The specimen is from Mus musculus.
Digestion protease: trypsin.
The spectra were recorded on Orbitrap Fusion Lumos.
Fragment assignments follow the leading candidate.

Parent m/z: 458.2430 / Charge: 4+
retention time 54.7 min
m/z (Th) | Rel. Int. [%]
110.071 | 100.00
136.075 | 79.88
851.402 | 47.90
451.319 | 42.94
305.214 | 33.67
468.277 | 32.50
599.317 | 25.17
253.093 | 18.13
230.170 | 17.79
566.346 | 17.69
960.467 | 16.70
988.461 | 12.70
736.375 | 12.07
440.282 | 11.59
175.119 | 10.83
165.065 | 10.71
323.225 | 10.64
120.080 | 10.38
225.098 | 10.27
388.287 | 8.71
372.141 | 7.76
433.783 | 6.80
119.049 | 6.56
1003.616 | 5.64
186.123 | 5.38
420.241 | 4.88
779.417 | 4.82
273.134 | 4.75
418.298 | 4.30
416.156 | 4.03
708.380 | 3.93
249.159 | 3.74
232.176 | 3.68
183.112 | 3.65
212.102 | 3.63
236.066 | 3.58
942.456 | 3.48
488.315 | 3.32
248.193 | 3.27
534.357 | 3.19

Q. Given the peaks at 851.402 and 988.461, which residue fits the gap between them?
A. Observed difference: 137.059. Matching residue: histidine (H). Residue mass: 137.059.

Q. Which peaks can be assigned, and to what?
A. [(110.071, "Imm-H"), (136.075, "Imm-Y"), (851.402, "b4"), (451.319, "y1"), (305.214, "cleaved tag"), (468.277, "b1"), (599.317, "b2"), (253.093, "HD internal"), (566.346, "y2"), (960.467, "a5"), (988.461, "b5"), (736.375, "b3"), (440.282, "a1"), (225.098, "HD-CO internal"), (416.156, "DHY internal"), (708.380, "a3")]

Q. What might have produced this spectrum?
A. (tmtpro)-YMHDHYLDK(tmtpro)
ID confidence: high

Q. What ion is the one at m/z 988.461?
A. The ion b5 gives the peak at m/z 988.461; it corresponds to the first 5 residues (YMHDH), charge 1+.

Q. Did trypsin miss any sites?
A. None.

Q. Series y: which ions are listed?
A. y1 and y2.